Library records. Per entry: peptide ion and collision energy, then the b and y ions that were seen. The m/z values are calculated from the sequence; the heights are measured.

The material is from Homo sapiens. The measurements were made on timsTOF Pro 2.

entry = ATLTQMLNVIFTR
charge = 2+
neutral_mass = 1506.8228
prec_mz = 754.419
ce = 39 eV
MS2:
276.167 ... 414 (y2)
387.224 ... 238 (b4)
423.235 ... 326 (y3)
515.282 ... 260 (b5)
536.319 ... 238 (y4)
635.388 ... 410 (y5)
646.323 ... 260 (b6)
749.430 ... 996 (y6)
759.407 ... 301 (b7)
862.515 ... 656 (y7)
873.450 ... 210 (b8)
972.518 ... 235 (b9)
993.555 ... 999 (y8)
1085.602 ... 287 (b10)
1121.614 ... 484 (y9)
1222.661 ... 245 (y10)
1232.671 ... 161 (b11)
1333.718 ... 158 (b12)
1335.745 ... 91 (y11)

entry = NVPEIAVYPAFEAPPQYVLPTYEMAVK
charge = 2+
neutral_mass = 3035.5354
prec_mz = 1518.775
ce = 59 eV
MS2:
440.214 ... 816 (b4)
448.259 ... 693 (y4)
577.301 ... 652 (y5)
624.335 ... 336 (b6)
723.404 ... 560 (b7)
886.467 ... 673 (b8)
938.465 ... 999 (y8)
1051.549 ... 449 (y9)
1054.557 ... 428 (b10)
1201.625 ... 734 (b11)
1313.681 ... 438 (y11)
1330.668 ... 591 (b12)
1401.705 ... 438 (b13)
1538.792 ... 398 (y13)
1635.845 ... 326 (y14)

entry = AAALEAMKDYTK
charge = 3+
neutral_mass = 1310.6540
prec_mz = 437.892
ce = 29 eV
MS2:
411.224 ... 446 (y3)
428.715 ... 425 (y7++)
493.237 ... 792 (y8++)
526.251 ... 500 (y4)
549.779 ... 622 (y9++)
585.297 ... 319 (y10++)
654.346 ... 377 (y5)
785.386 ... 999 (y6)
856.423 ... 728 (y7)
985.466 ... 340 (y8)
1098.550 ... 367 (y9)

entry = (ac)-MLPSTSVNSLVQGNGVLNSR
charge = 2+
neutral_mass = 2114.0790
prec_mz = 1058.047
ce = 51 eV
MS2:
489.278 ... 223 (y4)
645.368 ... 999 (y6)
816.432 ... 349 (y8)
1043.559 ... 514 (y10)
1156.643 ... 689 (y11)
1543.819 ... 466 (y15)

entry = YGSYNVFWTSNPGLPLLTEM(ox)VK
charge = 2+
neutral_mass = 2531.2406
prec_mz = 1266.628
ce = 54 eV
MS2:
522.259 ... 999 (y4)
585.230 ... 608 (b5)
623.307 ... 814 (y5)
684.299 ... 876 (b6)
736.391 ... 227 (y6)
831.367 ... 453 (b7)
946.528 ... 947 (y8)
1017.446 ... 690 (b8)
1116.633 ... 536 (y10)
1118.494 ... 93 (b9)
1205.526 ... 741 (b10)
1213.686 ... 618 (y11)
1319.569 ... 679 (b11)
1414.761 ... 381 (y13)
1515.809 ... 340 (y14)

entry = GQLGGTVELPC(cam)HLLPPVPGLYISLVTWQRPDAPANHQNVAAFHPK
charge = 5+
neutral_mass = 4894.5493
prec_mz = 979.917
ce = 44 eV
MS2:
299.171 ... 703 (b3)
413.214 ... 623 (b5)
514.262 ... 791 (b6)
574.802 ... 999 (y10++)
599.330 ... 431 (y5)
613.330 ... 496 (b7)
631.823 ... 623 (y11++)
670.367 ... 583 (y6)
681.845 ... 631 (b13++)
715.868 ... 424 (y13++)
738.387 ... 256 (b14++)
742.373 ... 543 (b8)
751.387 ... 360 (y14++)
769.436 ... 408 (y7)
786.914 ... 775 (b15++)
835.440 ... 288 (b16++)
857.426 ... 416 (y16++)
883.478 ... 727 (y8)
884.974 ... 967 (b17++)
952.510 ... 328 (b10)
999.506 ... 567 (y18++)
1011.537 ... 607 (y9)
1100.085 ... 735 (b21++)
1156.627 ... 519 (b22++)
1192.604 ... 767 (y21++)
1256.685 ... 160 (b24++)
1292.662 ... 464 (y23++)
1349.204 ... 471 (y24++)
1475.767 ... 160 (b14)
1501.766 ... 408 (y14)
1564.315 ... 567 (y28++)

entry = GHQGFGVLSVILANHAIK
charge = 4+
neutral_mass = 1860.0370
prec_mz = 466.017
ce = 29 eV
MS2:
195.088 ... 403 (b2)
323.146 ... 345 (b3)
380.168 ... 661 (b4)
383.732 ... 320 (y7++)
440.274 ... 494 (y8++)
468.293 ... 403 (y4)
489.808 ... 33 (y9++)
527.236 ... 214 (b5)
533.324 ... 178 (y10++)
548.301 ... 410 (b11++)
582.336 ... 200 (y5)
584.258 ... 999 (b6)
653.373 ... 636 (y6)
683.326 ... 618 (b7)
766.457 ... 668 (y7)
796.410 ... 203 (b8)
879.541 ... 414 (y8)
978.609 ... 287 (y9)
1065.641 ... 178 (y10)

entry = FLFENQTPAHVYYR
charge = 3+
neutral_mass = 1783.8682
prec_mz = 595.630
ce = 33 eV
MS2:
261.160 ... 251 (b2)
338.182 ... 164 (y2)
369.190 ... 277 (y5++)
404.709 ... 54 (y6++)
408.228 ... 340 (b3)
453.235 ... 270 (y7++)
501.246 ... 307 (y3)
503.759 ... 218 (y8++)
537.271 ... 21 (b4)
567.788 ... 225 (y9++)
600.314 ... 270 (y4)
624.810 ... 295 (y10++)
689.331 ... 603 (y11++)
737.373 ... 152 (y5)
762.865 ... 122 (y12++)
779.372 ... 157 (b6)
808.410 ... 143 (y6)
819.407 ... 291 (y13++)
880.420 ... 171 (b7)
905.463 ... 999 (y7)
1006.510 ... 387 (y8)
1134.569 ... 108 (y9)
1248.612 ... 195 (y10)
1377.655 ... 42 (y11)
1524.723 ... 106 (y12)

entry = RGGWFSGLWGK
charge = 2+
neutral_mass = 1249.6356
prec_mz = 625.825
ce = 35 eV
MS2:
390.214 ... 999 (y3)
647.351 ... 550 (y6)
691.331 ... 767 (b6)
748.353 ... 543 (b7)
794.420 ... 478 (y7)
861.437 ... 500 (b8)
1047.516 ... 890 (b9)
1104.537 ... 333 (b10)

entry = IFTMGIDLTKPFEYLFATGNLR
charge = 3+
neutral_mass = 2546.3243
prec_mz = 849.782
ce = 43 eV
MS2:
261.160 ... 203 (b2)
362.207 ... 342 (b3)
446.256 ... 181 (y8++)
459.267 ... 264 (y4)
493.248 ... 157 (b4)
550.269 ... 76 (b5)
560.315 ... 303 (y5)
631.352 ... 432 (y6)
663.353 ... 209 (b6)
665.843 ... 140 (y11++)
714.370 ... 338 (y12++)
747.389 ... 222 (b13++)
778.380 ... 203 (b7)
778.417 ... 999 (y13++)
778.421 ... 578 (y7)
828.921 ... 175 (b14++)
828.941 ... 142 (y14++)
885.463 ... 233 (b15++)
885.483 ... 129 (y15++)
891.464 ... 185 (b8)
891.505 ... 140 (y8)
942.996 ... 170 (y16++)
992.512 ... 76 (b9)
994.516 ... 72 (b17++)
999.538 ... 220 (y17++)
1028.049 ... 260 (y18++)
1054.568 ... 122 (y9)
1093.569 ... 150 (y19++)
1120.607 ... 124 (b10)
1144.093 ... 270 (y20++)
1183.611 ... 55 (y10)
1217.627 ... 146 (y21++)
1217.660 ... 105 (b11)
1330.679 ... 98 (y11)
1427.732 ... 105 (y12)
1493.771 ... 111 (b13)
1555.827 ... 46 (y13)
1656.834 ... 118 (b14)

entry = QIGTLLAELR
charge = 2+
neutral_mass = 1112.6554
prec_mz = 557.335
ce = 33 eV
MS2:
288.203 ... 261 (y2)
417.246 ... 327 (y3)
488.283 ... 403 (y4)
601.367 ... 999 (y5)
697.424 ... 153 (b7)
714.451 ... 770 (y6)
815.499 ... 301 (y7)
826.467 ... 291 (b8)
872.520 ... 578 (y8)
985.604 ... 283 (y9)

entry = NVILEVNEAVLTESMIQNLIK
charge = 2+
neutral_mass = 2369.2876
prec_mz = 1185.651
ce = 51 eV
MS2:
327.203 ... 728 (b3)
373.281 ... 479 (y3)
440.287 ... 104 (b4)
487.324 ... 595 (y4)
569.329 ... 999 (b5)
615.382 ... 514 (y5)
668.398 ... 519 (b6)
728.466 ... 502 (y6)
782.441 ... 289 (b7)
859.507 ... 347 (y7)
911.483 ... 600 (b8)
946.539 ... 318 (y8)
982.520 ... 341 (b9)
1075.582 ... 271 (y9)
1081.589 ... 294 (b10)
1176.629 ... 473 (y10)
1194.673 ... 468 (b11)
1289.713 ... 214 (y11)
1295.721 ... 416 (b12)
1388.782 ... 370 (y12)
1459.819 ... 231 (y13)

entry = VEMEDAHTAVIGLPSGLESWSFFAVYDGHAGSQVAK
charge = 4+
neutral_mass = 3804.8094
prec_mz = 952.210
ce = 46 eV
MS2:
399.217 ... 539 (y8++)
445.277 ... 812 (y4)
542.242 ... 791 (b10++)
566.773 ... 172 (y11++)
589.330 ... 431 (y6)
598.784 ... 899 (b11++)
616.307 ... 446 (y12++)
627.295 ... 647 (b12++)
812.324 ... 467 (b7)
854.448 ... 72 (y9)
913.372 ... 187 (b8)
935.450 ... 676 (y17++)
978.966 ... 697 (y18++)
984.409 ... 963 (b9)
1083.478 ... 503 (b10)
1128.540 ... 453 (y21++)
1132.538 ... 345 (y11)
1172.056 ... 381 (y22++)
1196.562 ... 72 (b11)
1220.582 ... 999 (y23++)
1253.583 ... 309 (b12)
1366.667 ... 381 (b13)
1449.712 ... 79 (y14)